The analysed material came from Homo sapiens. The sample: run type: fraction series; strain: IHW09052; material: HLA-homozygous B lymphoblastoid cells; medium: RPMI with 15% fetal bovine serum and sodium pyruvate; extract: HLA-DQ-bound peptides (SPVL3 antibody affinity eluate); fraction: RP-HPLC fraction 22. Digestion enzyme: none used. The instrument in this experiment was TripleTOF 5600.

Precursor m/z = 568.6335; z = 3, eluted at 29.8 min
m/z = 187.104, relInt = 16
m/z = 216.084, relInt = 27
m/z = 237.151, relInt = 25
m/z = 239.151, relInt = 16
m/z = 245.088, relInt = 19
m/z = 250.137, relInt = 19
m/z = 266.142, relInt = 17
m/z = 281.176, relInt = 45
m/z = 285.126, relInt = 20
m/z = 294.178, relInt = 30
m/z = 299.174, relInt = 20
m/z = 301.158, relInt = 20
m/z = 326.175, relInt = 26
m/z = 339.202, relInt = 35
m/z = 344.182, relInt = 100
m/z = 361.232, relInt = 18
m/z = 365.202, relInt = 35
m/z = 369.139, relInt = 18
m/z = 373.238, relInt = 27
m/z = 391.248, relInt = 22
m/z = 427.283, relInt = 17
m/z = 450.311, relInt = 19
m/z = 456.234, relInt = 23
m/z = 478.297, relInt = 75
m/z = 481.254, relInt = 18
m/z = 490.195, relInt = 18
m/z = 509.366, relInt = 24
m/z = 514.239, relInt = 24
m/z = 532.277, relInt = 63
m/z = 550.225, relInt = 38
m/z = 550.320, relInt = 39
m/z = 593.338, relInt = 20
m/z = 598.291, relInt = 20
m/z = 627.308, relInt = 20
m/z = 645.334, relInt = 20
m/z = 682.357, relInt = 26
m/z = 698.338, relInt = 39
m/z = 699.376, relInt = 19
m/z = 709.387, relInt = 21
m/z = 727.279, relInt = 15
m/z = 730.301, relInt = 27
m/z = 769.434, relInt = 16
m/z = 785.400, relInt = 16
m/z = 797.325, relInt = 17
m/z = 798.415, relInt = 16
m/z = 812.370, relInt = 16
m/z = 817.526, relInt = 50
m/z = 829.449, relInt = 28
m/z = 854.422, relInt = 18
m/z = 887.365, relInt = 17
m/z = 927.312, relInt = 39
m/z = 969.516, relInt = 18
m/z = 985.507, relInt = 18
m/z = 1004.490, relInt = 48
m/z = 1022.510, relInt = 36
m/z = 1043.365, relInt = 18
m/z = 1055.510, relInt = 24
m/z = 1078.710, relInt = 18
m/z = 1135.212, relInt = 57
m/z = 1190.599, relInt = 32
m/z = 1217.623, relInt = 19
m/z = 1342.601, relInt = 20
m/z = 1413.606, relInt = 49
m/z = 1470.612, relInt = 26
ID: APPVLPADSSSPAVAPDL 60%
Precursor neutral mass: 1702.879 Da
Peak identities: 326.175 [y3-H2O], 344.182 [y3], 450.311 [a5], 478.297 [b5], 1004.490 [b11-H2O], 1022.510 [b11], 1190.599 [b13]